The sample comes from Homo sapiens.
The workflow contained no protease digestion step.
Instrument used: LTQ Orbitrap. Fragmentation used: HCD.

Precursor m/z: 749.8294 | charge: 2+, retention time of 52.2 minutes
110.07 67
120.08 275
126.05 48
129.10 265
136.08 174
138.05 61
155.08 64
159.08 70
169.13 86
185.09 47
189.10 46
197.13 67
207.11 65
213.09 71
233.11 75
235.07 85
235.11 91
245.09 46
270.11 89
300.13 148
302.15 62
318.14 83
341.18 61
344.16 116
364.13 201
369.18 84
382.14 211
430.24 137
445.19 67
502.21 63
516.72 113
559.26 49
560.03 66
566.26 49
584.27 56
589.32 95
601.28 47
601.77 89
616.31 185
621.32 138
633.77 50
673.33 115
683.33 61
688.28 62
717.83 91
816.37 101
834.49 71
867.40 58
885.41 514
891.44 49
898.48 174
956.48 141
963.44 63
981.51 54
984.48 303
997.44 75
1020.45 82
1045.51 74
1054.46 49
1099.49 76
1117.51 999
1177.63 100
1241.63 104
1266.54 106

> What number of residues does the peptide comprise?
It contains 14 residues.

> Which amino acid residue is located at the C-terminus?
The residue is aspartate (D).

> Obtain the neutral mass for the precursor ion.
1497.644 Da, from (m/z − 1.00728) × 2.

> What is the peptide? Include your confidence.
FSM(ox)PGFKGEGPDVD
Confidence in the match: secure, 99%

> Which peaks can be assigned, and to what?
y2 at 233.11, y4 at 445.19, y5 at 502.21, y7 at 688.28, y8 at 816.37, y9 at 963.44, y10 at 1020.45, y11 at 1117.51, y11²⁺ at 559.26, b2 at 235.11, b3 at 382.14, b9 at 997.44, b10 at 1054.46, b12 at 1266.54, b12²⁺ at 633.77, y11-H2O at 1099.49, b3-CH4SO at 318.14, b3-H2O at 364.13, a2 at 207.11, parent-CH4SO²⁺ at 717.83, int. GPD at 270.11, int. PGF at 302.15, int. GPDV at 369.18, int. PGFK at 430.24, int. PGFKGE at 616.31, F immonium at 120.08

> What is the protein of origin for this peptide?
Neuroblast differentiation-associated protein AHNAK (AHNAK, Q09666), residues 3030 to 3043.

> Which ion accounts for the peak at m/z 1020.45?
m/z 1020.45 is y10: the last 10 residues (GFKGEGPDVD), charge 1+.